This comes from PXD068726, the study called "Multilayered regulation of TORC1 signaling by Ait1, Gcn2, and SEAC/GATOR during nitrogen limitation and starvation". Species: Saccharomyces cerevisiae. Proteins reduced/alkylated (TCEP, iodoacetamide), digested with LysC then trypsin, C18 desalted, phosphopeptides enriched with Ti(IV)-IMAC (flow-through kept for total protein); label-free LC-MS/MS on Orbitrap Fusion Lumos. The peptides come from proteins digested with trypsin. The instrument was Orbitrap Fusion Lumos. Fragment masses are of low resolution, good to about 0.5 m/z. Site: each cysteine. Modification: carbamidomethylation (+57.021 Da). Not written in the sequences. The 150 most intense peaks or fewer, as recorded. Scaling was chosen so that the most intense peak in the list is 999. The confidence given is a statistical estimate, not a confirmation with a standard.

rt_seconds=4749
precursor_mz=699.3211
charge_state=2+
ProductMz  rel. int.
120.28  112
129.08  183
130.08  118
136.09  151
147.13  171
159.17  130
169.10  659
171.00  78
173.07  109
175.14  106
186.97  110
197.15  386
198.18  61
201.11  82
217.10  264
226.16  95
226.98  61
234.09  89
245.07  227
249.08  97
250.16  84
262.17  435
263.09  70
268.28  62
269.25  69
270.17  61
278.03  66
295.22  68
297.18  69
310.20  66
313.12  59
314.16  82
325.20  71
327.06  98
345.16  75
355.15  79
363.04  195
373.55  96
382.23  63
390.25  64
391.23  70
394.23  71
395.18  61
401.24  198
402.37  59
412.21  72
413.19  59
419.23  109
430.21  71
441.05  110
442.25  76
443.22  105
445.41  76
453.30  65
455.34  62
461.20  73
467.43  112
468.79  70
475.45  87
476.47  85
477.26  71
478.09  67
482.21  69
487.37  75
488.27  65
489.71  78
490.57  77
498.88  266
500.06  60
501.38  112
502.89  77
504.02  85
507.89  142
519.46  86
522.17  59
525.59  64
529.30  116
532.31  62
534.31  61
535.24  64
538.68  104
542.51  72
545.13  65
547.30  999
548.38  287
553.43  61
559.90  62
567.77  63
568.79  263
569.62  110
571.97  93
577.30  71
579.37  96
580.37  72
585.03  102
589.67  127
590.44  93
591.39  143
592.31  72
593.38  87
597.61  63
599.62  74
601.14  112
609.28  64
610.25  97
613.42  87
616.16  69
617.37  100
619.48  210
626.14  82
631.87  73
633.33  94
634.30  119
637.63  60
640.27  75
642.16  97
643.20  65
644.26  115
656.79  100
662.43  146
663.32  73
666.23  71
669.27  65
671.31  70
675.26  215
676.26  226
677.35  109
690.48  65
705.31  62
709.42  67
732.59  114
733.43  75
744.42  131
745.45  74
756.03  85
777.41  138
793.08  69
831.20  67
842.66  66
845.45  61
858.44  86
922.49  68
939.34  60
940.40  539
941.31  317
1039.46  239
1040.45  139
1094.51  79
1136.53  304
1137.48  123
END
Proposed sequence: FNPVYDDPSTDK (near certain)
Mods: none | Theoretical neutral mass: 1396.6147 Da | Precursor error: +9.3 ppm | Backbone bonds with an ion: 7 of 11 | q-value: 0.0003 | Source protein: Sulfite reductase [NADPH] subunit beta (MET5, P47169) | Residues: 601-612 | Species: Saccharomyces cerevisiae | Observed mass: 1396.628 Da
Fragment matches: 547.30 [y5], 940.40 [y8], 262.17 [y2 or b2], 941.31 [y8 13C], 1136.53 [y10], 548.38 [y5 13C], 568.79 [y10²⁺], 1039.46 [y9], 245.07 [b2-NH3], 129.08 [y1-H2O], 147.13 [y1], 136.09 [imm(Y)], 662.43 [y6], 1040.45 [y9 13C], 777.41 [y7], 1137.48 [y10 13C], 529.30 [y5-H2O], 644.26 [y6-H2O], 234.09 [a2], 593.38 [a5], 345.16 [y3-H2O], 663.32 [y6 13C], 430.21 [a4], 922.49 [y8-H2O]